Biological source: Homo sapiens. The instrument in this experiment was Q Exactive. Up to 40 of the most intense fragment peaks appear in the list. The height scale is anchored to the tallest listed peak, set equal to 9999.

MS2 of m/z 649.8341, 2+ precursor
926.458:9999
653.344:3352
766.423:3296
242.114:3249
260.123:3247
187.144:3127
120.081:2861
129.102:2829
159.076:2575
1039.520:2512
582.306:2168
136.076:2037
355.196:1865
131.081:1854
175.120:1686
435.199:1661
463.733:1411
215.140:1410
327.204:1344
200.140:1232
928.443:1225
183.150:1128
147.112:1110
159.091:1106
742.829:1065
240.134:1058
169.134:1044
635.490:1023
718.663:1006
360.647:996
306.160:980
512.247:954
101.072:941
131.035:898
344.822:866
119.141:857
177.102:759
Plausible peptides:
1. SATIC(+57.02)LAYLMR: confident
Precursor mass error: +1.1 ppm
Intensity explained: 60%
Bond coverage: 8 of 10
From protein: Dual specificity protein phosphatase 1 (DUSP1, P28562)
Protein positions: 265-275
Protein's organism: Homo sapiens
Measured neutral mass: 1297.654 Da
Residues the ladder does not order: S1-A2, Y8-L9
Labelled peaks: 131.081 = a2, 136.076 = imm. Y, 159.076 = b2, 175.120 = y1, 187.144 = TI-CO internal, 215.140 = TI internal, 242.114 = b3-H2O, 260.123 = b3, 306.160 = y2, 355.196 = b4-H2O, 463.733 = y7^2, 582.306 = y4, 653.344 = y5, 766.423 = y6, 926.458 = y7